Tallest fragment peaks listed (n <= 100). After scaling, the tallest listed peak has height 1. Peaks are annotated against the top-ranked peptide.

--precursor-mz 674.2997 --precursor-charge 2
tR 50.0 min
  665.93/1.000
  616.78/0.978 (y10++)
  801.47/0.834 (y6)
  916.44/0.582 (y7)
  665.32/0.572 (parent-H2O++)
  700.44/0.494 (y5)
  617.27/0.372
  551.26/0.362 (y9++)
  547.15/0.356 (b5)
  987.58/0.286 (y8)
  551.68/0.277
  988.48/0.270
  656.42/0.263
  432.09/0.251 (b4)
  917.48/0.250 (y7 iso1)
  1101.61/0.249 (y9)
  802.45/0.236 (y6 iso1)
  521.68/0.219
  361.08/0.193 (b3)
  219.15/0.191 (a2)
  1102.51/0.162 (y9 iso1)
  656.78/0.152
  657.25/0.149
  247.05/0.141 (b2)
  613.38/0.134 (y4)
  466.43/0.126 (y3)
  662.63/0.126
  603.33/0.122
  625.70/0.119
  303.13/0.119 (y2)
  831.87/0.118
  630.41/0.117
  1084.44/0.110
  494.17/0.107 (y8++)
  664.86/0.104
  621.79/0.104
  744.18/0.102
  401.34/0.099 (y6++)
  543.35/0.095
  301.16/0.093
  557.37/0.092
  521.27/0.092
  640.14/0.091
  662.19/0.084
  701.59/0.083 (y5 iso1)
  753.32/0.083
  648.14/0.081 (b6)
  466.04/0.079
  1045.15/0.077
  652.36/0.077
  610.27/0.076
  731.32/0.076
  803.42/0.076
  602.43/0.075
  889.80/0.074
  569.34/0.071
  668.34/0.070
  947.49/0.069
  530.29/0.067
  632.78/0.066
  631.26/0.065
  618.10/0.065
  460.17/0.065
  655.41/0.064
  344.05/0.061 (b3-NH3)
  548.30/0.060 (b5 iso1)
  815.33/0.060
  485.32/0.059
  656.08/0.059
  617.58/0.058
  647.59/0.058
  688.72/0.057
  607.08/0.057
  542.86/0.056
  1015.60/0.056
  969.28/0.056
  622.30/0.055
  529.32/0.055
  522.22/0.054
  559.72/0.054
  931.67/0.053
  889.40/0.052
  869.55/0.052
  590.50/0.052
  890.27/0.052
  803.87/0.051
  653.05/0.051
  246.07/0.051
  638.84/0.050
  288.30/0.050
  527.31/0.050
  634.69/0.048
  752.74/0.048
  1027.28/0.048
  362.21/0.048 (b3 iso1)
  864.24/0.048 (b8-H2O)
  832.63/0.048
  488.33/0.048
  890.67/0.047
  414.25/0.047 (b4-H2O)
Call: DMNADTSFYKR 99%
Calculated monoisotopic mass: 1346.5925 Da
Cleavages seen: 9 of 10
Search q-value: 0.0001
From protein: V-type proton ATPase subunit a (AB1Y20_021583, A0AB34JLY0)
Position in protein: 39-49
Species: Prymnesium parvum
Precursor neutral mass: 1346.585 Da

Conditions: The biological material was derived from Prymnesium parvum. Sample conditions: strain: 12B1; material: lyophilized cell pellet; extract: tryptic peptides (urea/SDS lysate). Proteins were proteolysed with trypsin. Acquired on Orbitrap Fusion with CID. MS2 resolution: low (0.5 m/z tolerance).